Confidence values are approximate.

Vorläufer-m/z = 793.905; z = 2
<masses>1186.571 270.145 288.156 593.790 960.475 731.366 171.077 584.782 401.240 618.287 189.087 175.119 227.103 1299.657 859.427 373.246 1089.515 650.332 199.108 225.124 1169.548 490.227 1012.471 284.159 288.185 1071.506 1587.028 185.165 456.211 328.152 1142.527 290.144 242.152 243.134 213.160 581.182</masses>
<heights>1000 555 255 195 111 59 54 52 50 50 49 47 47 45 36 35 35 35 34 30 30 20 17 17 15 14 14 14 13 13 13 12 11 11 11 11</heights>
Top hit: STVIPETQLQAEDR
Certainty: 0.99
Formula: C66H111N19O26; Share of listed intensity explained: 96%; Neutral mass: 1585.795 Da; Order not shown by the fragments: S1-T2, A11-E12
Fragment annotation:
171.077 → b2-18
175.119 → y1
185.165 → int. VI-28
189.087 → b2
199.108 → int. PE-28
213.160 → int. VI
227.103 → int. PE
242.152 → int. QL
270.145 → b3-18
288.156 → b3
290.144 → y2
328.152 → int. PET
373.246 → a4
401.240 → b4
456.211 → int. PETQ
490.227 → y4
584.782 → y10-18^2
593.790 → y10^2
618.287 → y5
650.332 → y11^2
731.366 → y6
859.427 → y7
960.475 → y8
1071.506 → y9-18
1089.515 → y9
1169.548 → y10-17
1186.571 → y10
1299.657 → y11

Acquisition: The sample was prepared from Homo sapiens. Acquired with HCD fragmentation.